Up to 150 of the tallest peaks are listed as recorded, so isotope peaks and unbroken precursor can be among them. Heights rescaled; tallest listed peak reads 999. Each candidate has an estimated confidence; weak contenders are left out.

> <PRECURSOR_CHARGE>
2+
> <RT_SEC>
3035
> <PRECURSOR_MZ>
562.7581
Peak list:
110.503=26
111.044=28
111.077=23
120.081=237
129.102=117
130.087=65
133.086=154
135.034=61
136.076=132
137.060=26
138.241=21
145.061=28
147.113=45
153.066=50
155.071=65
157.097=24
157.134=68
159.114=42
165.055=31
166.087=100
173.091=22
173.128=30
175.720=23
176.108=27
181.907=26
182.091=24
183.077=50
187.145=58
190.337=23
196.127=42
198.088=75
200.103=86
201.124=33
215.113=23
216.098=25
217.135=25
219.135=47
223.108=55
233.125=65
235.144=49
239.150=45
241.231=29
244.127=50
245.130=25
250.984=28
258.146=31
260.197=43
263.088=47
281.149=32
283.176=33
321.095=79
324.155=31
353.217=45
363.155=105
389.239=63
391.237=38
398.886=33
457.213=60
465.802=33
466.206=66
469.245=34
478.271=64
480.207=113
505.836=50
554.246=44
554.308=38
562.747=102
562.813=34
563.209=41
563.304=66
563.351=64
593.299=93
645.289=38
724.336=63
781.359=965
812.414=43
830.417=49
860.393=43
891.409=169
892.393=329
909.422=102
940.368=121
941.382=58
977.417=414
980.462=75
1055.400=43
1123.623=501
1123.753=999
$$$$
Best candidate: GSAQGMDSMLK [99%]
Theoretical neutral mass: 1123.5002 Da
Mass error: +1.3 ppm
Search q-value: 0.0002
Protein's organism: Homo sapiens
Measured neutral mass: 1123.502 Da
Labelled peaks: {"147.113": "y1 +K", "260.197": "y2 +L", "391.237": "y3 +M", "478.271": "y4 +S", "593.299": "y5 +D", "724.336": "y6 +M", "781.359": "y7 +G", "909.422": "y8 +Q", "980.462": "y9 +A", "145.061": "b2 +GS", "216.098": "b3 +A", "129.102": "y1-H2O", "130.087": "y1-NH3", "891.409": "y8-H2O", "892.393": "y8-NH3", "198.088": "b3-H2O", "554.246": "precursor-NH3++"}

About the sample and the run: organism=Homo sapiens. Sample conditions: material: primary tumor tissue (colon); clinical group: colorectal adenocarcinoma; extract: HLA class I peptides (W6/32 immunoprecipitation). No protease was used to prepare these peptides. The experiment used Orbitrap Ascend as its mass spectrometer.